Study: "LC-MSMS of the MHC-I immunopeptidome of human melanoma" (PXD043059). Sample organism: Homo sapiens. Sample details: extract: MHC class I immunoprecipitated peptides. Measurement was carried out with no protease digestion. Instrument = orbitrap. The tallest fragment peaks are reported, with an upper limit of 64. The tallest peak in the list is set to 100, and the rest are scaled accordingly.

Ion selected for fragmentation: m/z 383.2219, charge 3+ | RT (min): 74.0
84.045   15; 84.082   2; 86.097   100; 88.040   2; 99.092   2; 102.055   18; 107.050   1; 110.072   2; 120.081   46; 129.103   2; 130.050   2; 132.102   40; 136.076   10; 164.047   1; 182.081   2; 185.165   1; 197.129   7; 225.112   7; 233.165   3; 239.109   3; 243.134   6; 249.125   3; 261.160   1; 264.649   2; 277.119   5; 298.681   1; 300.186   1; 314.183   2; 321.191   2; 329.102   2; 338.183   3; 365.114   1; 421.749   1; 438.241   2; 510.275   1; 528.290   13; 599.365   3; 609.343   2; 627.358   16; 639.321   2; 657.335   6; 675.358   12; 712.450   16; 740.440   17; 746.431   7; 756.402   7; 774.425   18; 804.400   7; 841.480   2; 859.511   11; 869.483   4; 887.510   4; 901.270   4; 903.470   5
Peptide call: KRQDVIFEL (secure, 99%)
Modifications: none
Molecular formula: C52H86N14O15
Share of listed intensity explained: 72%
Cleavages seen: 6 of 8
Protein: Rho guanine nucleotide exchange factor 28 (ARHGEF28, Q8N1W1)
Location: 849-857
Neutral mass: 1146.644 Da
Residues the ladder does not order: R2-D4
What each peak is: {"y1 +L": 132.102, "y8^2+": 510.275, "b4": 528.290, "b4^2+": 264.649, "b5 +V": 627.358, "b5^2+": 314.183, "b6 +I": 740.440, "b7 +F": 887.510, "y2-H2O": 243.134, "b5-H2O": 609.343, "a5": 599.365, "a6": 712.450, "a7": 859.511, "internal-IF-CO": 233.165, "internal-FE-CO": 249.125, "internal-IF": 261.160, "internal-FE": 277.119, "E-H2O immonium": 84.045, "K-NH3 immonium": 84.082, "L/I immonium": 86.097, "D immonium": 88.040, "E immonium": 102.055, "F immonium": 120.081}